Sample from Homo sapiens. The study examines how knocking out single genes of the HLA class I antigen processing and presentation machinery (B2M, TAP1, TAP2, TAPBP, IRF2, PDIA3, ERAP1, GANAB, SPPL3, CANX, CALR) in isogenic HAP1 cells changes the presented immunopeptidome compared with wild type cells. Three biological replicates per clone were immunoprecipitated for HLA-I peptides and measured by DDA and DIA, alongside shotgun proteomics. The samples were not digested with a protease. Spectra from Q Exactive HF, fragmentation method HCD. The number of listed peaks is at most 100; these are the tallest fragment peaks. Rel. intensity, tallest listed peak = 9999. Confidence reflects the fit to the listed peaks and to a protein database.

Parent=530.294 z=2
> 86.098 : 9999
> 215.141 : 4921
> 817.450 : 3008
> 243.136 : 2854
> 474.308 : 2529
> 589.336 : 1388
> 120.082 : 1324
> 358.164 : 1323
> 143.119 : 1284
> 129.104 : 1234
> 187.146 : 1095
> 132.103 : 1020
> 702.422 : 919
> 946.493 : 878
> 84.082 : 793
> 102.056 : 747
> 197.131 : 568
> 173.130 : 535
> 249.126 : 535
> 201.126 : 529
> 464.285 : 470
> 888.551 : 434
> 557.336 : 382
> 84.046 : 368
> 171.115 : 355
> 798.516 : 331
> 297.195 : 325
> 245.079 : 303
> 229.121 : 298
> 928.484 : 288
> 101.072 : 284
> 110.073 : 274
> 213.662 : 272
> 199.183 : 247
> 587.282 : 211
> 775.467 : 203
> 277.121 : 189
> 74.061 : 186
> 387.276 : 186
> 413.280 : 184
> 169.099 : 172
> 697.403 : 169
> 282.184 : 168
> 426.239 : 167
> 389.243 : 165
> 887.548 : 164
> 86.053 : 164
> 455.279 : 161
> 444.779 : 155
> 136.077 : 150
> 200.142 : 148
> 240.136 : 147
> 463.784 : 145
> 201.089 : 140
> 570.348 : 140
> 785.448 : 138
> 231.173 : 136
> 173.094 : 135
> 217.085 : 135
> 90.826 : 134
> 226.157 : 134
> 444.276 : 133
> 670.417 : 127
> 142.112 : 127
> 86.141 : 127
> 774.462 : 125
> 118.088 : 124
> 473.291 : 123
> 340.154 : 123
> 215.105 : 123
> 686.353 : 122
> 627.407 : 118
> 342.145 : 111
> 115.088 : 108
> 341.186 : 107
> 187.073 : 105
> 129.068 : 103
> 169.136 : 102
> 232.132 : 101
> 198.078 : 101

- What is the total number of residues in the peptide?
  It has 9 residues.

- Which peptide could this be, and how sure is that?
  LEDLDSRVL (0.99)

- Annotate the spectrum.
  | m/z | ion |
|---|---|
| 84.046 | immonium E-H2O |
| 86.098 | immonium L/I |
| 102.056 | immonium E |
| 132.103 | y1 |
| 201.126 | int(DL-CO) |
| 215.141 | a2 |
| 217.085 | int(ED-CO) |
| 229.121 | int(DL) |
| 231.173 | y2 |
| 243.136 | b2 |
| 245.079 | int(ED) |
| 340.154 | b3-H2O |
| 358.164 | b3 |
| 387.276 | y3 |
| 474.308 | y4 |
| 589.336 | y5 |
| 702.422 | y6 |
| 817.450 | y7 |
| 928.484 | b8 |
| 946.493 | y8 |

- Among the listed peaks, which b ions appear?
  b2, b3 and b8.